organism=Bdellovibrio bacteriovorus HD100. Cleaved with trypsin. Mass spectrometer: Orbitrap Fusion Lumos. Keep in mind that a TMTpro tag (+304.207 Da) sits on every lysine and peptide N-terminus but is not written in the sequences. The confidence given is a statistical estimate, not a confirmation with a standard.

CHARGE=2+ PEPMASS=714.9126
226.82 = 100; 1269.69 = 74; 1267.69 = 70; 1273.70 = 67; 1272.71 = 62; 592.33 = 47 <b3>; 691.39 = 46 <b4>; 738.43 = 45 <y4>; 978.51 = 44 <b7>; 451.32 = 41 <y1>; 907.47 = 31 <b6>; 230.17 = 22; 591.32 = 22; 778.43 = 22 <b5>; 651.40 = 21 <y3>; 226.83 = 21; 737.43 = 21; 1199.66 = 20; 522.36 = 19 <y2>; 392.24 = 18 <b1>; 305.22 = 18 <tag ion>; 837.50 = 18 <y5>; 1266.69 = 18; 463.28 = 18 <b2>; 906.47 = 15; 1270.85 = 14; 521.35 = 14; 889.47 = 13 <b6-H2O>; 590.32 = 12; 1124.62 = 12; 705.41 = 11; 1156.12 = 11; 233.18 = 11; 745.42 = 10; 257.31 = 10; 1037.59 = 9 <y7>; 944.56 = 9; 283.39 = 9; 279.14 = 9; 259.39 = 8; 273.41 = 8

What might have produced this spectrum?
1. SAEVSEAK [high]

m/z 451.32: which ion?
The ion observed at m/z 451.32 is y1. It represents the last residue (K), charge 1+.

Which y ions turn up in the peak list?
y1, y2, y3, y4, y5 and y7.

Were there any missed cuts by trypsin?
None.